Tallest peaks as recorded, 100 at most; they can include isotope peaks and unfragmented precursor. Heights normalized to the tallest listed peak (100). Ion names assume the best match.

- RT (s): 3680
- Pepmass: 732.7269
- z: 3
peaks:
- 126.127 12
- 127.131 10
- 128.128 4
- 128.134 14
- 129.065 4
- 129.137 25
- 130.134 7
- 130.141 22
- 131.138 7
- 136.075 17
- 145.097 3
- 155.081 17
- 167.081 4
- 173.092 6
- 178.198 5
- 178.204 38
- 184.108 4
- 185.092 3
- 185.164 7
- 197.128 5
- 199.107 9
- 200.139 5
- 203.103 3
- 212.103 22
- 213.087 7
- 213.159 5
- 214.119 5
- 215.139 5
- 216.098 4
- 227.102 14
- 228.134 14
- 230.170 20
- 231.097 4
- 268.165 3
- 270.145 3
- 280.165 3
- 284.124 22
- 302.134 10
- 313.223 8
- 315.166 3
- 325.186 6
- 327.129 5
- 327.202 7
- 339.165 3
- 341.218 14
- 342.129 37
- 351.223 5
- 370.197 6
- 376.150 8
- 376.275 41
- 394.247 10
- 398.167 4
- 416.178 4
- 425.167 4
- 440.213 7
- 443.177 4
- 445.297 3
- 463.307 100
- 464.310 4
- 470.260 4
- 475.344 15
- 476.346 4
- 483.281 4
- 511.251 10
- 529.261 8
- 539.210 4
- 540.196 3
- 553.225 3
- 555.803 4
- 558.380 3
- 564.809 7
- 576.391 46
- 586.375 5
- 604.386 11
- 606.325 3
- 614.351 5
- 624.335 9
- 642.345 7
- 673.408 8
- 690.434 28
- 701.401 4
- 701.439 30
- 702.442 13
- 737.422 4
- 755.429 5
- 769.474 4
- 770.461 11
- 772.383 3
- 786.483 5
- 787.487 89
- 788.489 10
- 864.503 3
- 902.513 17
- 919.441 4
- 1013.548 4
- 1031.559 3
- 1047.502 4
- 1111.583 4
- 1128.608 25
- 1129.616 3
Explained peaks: 126.127 reporter | 127.131 reporter | 128.128 reporter | 128.134 reporter | 129.137 reporter | 130.134 reporter | 130.141 reporter | 131.138 reporter | 136.075 imm(Y) | 230.170 whole tag | 351.223 y4++ | 376.275 y1+ | 475.344 y2+ | 476.346 y2+ isotope | 483.281 y6++ | 586.375 y3-H2O+ | 604.386 y3+ | 701.439 y4+ | 702.442 y4+ isotope | 772.383 b7-H2O+ | 864.503 y5+ | 919.441 b8+ | 1047.502 b9+
Ranked matches:
  LPYDVTTEQALTYPEVK[TMT6plex] (confidence 0.90)
Modified residues: a TMT 6/10/11-plex tag on K17 | Calculated mass: 2195.1565 Da | Error: +1.1 ppm | Explained intensity: 26% | Bond coverage: 8 of 16 | Protein: Ras GTPase-activating-like protein IQGAP2 (Iqgap2, Q3UQ44) | Position in protein: 1025-1041 | Organism: Mus musculus

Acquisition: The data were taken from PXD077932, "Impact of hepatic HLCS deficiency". In terms of species, the sample is from Mus musculus. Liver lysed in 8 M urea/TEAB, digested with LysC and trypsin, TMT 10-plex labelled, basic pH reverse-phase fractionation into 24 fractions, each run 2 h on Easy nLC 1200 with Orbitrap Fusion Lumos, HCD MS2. The sample: run type: fraction series; material: liver; genotype: Hlcs floxed; time: 24 h fasted; tmt mix: eGFP-injected control and iCre-injected Hlcs liver knockout; fraction: 17. Peptides were produced with trypsin as the protease. Fragmentation by HCD; spectra measured on Orbitrap Fusion Lumos.